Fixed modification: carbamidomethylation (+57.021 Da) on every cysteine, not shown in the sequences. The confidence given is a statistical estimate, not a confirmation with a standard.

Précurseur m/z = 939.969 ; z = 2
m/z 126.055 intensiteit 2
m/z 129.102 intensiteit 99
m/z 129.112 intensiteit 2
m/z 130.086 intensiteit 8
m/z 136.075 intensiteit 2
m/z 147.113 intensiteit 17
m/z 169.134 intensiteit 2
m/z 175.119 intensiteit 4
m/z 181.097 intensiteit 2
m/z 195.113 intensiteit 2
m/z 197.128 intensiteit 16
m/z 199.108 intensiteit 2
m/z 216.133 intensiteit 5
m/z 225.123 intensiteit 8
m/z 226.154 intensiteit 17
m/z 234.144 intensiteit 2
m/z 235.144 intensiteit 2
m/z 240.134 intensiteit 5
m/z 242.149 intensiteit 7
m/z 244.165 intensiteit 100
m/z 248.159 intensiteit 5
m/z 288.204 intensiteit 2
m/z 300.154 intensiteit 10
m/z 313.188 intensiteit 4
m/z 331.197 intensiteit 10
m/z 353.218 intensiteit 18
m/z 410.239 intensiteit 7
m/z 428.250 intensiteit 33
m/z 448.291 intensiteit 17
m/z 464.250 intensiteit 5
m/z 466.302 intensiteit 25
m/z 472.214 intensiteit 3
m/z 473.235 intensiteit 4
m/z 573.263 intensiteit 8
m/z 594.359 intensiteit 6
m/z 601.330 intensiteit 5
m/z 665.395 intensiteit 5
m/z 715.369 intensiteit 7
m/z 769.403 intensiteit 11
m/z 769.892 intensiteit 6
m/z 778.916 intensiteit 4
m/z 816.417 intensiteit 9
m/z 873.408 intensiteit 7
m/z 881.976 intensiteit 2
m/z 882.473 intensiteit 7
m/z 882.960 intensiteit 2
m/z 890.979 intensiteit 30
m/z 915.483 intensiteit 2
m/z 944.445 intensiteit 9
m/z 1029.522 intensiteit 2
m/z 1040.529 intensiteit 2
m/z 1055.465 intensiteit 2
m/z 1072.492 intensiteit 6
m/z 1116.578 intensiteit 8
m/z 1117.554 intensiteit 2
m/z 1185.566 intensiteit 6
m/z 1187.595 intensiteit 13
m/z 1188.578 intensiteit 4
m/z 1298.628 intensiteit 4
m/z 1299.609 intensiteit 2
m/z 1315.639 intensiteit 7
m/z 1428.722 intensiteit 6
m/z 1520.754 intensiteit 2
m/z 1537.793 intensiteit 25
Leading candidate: [Acetyl]-S[Phospho]LKLQASNVTNKNDPK (0.99)
Modifications: acetylation on the N-terminus and phosphorylation on S1; Formula: C76H132N23O30P; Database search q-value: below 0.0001; Source protein: RNA-binding protein Raly (RALY, Q9UKM9); Organism: Homo sapiens; Precursor neutral mass: 1877.923 Da
Peak identities: 129.102: y_1-H2O; 130.086: y_1-NH3; 147.113: y_1; 225.123: b_2-H3PO4; 226.154: y_2-H2O; 242.149: int. LQ; 244.165: y_2; 313.188: int. LQA; 353.218: b_3-H3PO4; 466.302: b_4-H3PO4; 472.214: int. NKND; 473.235: y_4; 594.359: b_5-H3PO4; 601.330: y_5; 665.395: b_6-H3PO4; 715.369: y_6; 769.403: b_14-H3PO4 2+; 778.916: y_14 2+; 816.417: y_7; 890.979: precursor-H3PO4 2+; 915.483: y_8; 1029.522: y_9; 1116.578: y_10; 1187.595: y_11; 1298.628: y_12-NH3; 1315.639: y_12; 1428.722: y_13; 1520.754: b_13; 1537.793: b_14-H3PO4

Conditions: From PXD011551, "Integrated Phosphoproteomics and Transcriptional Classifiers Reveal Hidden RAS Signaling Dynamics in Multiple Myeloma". Source organism: Homo sapiens. Sample details: health: multiple myeloma; strain: AMO-1; extract: phosphopeptide enrichment (Fe3+-IMAC). Proteins were cut into peptides with trypsin. Fragmentation: HCD; instrument: Q Exactive Plus.